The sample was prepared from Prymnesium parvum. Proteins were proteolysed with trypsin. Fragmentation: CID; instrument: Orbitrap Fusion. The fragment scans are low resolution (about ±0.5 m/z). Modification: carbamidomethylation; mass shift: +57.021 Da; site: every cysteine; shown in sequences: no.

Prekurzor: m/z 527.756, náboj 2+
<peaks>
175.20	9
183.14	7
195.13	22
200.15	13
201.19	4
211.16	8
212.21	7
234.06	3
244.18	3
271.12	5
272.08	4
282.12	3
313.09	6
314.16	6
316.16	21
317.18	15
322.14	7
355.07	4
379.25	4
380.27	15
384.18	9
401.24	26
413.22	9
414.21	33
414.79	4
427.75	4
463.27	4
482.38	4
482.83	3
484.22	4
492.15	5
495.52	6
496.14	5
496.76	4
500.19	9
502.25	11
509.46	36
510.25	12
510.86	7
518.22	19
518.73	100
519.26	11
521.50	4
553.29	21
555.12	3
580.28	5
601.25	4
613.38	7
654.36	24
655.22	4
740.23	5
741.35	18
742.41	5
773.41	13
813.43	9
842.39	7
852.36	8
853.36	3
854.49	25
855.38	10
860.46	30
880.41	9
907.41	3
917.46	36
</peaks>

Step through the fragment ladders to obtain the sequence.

The precursor's neutral mass is 1053.497 Da, given m/z 527.756 and charge 2+.

Here is the y series, read from the C-terminus and starting from water plus a proton (19.018):
y1 175.20: +156.18 = R
y3 401.24: +226.04 = a gap, perhaps E + P, or L/I + L/I
y4 500.19: +98.95 = V
y5 613.38: +113.19 = L/I
y6 773.41: +160.03 = C(+57.02)
y7 860.46: +87.05 = S
y8 917.46: +57.00 = G
From the last y ion up to MH+: 137.04 = H

Start at 1.007 (a proton) and follow the b series from the N-terminus:
b2 195.13: +194.12 = a gap, perhaps G + H, or P + P
b3 282.12: +86.99 = S
b? 654.36: +372.24 = maybe W + W
b? 880.41: +226.05 = a gap, perhaps E + P, or L/I + L/I
Step from the last b ion to MH+ less water: 156.08 = R

Partial sequence: HGSCLV(226.05 Da)R. Mass does not tell L from I, so L stands for either.

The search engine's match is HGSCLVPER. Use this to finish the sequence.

The gap of 226.05 is PE, calculated 226.095.
Calculated mass 1053.503 Da; observed 1053.497 Da.

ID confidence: firm, 99%
Fragment annotation: 175.20 is y1 | 195.13 is b2 | 282.12 is b3 | 384.18 is y3-NH3 | 401.24 is y3 | 414.21 is a4 | 482.38 is y4-H2O | 500.19 is y4 | 518.73 is precursor-H2O(2+) | 613.38 is y5 | 654.36 is b6 | 655.22 is b6 iso1 | 773.41 is y6 | 842.39 is y7-H2O | 860.46 is y7 | 880.41 is b8 | 917.46 is y8